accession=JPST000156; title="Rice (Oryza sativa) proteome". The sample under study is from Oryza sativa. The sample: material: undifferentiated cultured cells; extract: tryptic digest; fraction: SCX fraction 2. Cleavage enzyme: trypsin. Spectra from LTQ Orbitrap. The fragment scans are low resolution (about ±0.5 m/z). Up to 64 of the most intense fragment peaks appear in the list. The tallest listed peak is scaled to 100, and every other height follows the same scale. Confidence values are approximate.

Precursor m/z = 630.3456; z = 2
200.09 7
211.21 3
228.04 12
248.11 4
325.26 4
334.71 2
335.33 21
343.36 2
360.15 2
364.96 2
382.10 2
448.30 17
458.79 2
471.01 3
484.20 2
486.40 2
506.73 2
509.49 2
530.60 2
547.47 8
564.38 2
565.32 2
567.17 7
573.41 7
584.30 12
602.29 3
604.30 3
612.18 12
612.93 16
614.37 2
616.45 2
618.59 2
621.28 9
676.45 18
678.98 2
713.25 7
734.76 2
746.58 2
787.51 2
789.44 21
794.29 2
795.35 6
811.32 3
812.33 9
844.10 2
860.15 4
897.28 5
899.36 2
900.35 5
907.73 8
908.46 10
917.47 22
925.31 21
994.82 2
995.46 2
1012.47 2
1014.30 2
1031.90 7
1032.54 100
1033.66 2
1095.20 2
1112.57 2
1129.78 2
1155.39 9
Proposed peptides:
* NLDQLEVLSTK: 99%
Modified residues: none
Molecular formula: C54H94N14O20
Calculated mass: 1258.6769 Da
Bonds covered: 9 of 10
Order taken from the database: T10-K11
Fragment matches: 200.09 is a2 | 211.21 is b2-NH3 | 228.04 is b2 | 248.11 is y2 | 325.26 is b3-H2O | 335.33 is y3 | 343.36 is b3 | 448.30 is y4 | 471.01 is b4 | 547.47 is y5 | 567.17 is b5-NH3 | 573.41 is y10^2 | 584.30 is b5 | 621.28 is precursor-H2O^2 | 676.45 is y6 | 713.25 is b6 | 789.44 is y7 | 795.35 is b7-NH3 | 812.33 is b7 | 900.35 is y8-NH3 | 908.46 is b8-NH3 | 917.47 is y8 | 925.31 is b8 | 995.46 is b9-NH3 | 1012.47 is b9 | 1032.54 is y9 | 1033.66 is y9+i